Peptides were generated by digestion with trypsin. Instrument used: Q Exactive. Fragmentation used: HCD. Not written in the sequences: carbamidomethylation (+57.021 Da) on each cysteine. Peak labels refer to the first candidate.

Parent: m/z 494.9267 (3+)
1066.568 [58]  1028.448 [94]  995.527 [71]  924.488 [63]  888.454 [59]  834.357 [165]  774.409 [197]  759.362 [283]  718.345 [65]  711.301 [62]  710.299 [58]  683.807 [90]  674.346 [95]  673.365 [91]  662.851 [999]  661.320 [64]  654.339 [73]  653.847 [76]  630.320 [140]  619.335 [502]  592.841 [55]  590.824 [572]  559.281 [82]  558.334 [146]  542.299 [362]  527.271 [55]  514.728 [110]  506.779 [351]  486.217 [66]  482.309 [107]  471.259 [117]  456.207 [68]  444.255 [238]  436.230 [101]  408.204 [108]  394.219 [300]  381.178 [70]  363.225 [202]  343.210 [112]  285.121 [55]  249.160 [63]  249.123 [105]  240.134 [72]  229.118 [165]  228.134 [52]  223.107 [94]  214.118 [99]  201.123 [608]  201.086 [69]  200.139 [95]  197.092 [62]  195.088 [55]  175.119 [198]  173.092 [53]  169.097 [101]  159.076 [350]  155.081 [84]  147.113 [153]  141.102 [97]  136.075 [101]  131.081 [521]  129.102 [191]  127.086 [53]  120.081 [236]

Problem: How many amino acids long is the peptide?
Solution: 15 residues in total.

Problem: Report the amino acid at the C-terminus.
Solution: R, arginine.

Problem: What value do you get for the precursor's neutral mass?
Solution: A neutral mass of 1481.758 Da follows from (m/z − 1.00728) × 3.

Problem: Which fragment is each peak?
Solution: 175.12 [y1+], 482.31 [y4+], 363.23 [y6++], 471.26 [y8++], 506.78 [y9++], 542.30 [y10++], 590.82 [y11++], 619.34 [y12++], 662.85 [y13++], 159.08 [b2+], 924.49 [y8-NH3+], 995.53 [y9-NH3+], 1066.57 [y10-NH3+], 653.85 [y13-H2O++], 654.34 [y13-NH3++], 285.12 [b4-H2O+], 131.08 [a2+], 127.09 [int. GP-CO], 141.10 [int. PA-CO], 155.08 [int. GP], 169.10 [int. PA], 240.13 [int. PAA], 456.21 [int. PAASE]

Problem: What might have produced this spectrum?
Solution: SASGPAASESRPLPR
Match confidence: 99%
Competing matches: none

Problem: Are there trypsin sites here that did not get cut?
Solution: It has none.

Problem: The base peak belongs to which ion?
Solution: m/z 662.851 represents y13++, namely the last 13 residues (SGPAASESRPLPR), charge 2+.

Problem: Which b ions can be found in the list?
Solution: b2.